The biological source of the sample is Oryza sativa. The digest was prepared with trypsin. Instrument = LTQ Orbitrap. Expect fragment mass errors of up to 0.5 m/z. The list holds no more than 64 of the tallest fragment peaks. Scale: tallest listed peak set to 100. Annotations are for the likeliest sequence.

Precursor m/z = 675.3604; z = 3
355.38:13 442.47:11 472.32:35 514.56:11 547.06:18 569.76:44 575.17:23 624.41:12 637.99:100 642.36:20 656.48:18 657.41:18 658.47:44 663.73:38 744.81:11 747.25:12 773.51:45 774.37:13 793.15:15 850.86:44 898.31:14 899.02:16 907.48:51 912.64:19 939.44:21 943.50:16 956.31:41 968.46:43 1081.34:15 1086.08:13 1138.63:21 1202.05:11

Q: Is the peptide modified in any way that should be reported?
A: No modifications to list.

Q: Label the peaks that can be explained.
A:
mz,ion
642.36,y6
773.51,y7 +M
943.50,y9 +GL
472.32,y9²⁺
850.86,y16²⁺
907.48,y17²⁺ +I
956.31,y18²⁺ +P
637.99,y18³⁺
968.46,b9
1138.63,b11 +IG
569.76,b11²⁺
939.44,b18²⁺
624.41,a6 or y6-H2O
774.37,y7 isotope

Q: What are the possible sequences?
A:
1) IPIDVNQMGIGLMSLSAHK, probability 0.99

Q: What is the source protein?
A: cysteine desulfurase (Os09g0338400, Q6ERL4), residues 241 to 259.

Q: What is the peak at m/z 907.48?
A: m/z 907.48 = y17²⁺; the last 17 residues (IDVNQMGIGLMSLSAHK), charge 2+.

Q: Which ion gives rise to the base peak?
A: Ion y18³⁺ is the peak at m/z 637.99: the last 18 residues (PIDVNQMGIGLMSLSAHK), charge 3+.